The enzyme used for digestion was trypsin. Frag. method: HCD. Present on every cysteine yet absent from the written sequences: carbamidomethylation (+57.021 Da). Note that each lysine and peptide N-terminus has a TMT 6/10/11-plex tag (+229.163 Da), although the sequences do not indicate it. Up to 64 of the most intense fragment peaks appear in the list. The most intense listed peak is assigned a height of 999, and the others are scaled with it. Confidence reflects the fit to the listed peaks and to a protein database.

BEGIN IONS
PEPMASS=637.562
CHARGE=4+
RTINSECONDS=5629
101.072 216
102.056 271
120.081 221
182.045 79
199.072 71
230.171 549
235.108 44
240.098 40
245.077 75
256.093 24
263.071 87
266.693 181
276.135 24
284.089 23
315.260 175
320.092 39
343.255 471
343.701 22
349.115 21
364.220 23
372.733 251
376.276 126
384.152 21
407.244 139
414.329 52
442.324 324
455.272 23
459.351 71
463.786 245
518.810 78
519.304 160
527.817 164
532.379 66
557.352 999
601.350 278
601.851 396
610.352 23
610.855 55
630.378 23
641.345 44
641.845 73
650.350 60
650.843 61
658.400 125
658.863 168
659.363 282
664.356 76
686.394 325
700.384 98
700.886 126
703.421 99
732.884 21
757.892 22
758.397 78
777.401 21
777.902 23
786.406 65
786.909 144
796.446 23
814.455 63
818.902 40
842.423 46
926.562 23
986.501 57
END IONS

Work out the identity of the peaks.
376.28 → y1 +K
532.38 → y2 +R
266.69 → y2++
372.73 → y4++ +PD
343.26 → b1 +I
442.32 → b2 +V
557.35 → b3 +D
686.39 → b4 +E
814.46 → b5 +Q
986.50 → b7 +GD
630.38 → y3-NH3
364.22 → y4-NH3++
407.24 → y5-H3PO4++
926.56 → y6-H3PO4
463.79 → y6-H3PO4++
527.82 → y7-H3PO4++
601.35 → y8-H3PO4++
658.86 → y9-H3PO4++
796.45 → b5-H2O
315.26 → a1
414.33 → a2
658.40 → a4
245.08 → int(DE)
263.07 → int(DM(ox))
276.14 → int(FQ)
320.09 → int(GDM(ox))
101.07 → immonium Q
102.06 → immonium E
120.08 → immonium F
230.17 → intact tag
601.85 → y8-H3PO4++ M+1

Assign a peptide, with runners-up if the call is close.
IVDEQGDM(ox)DFQIS(ph)PDRK, probability 0.99

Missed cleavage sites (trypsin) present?
1 in total, after R16.

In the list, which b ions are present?
b1, b2, b3, b4, b5 and b7.

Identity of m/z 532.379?
The identity of the m/z 532.379 peak is y2: the last 2 residues (RK), charge 1+.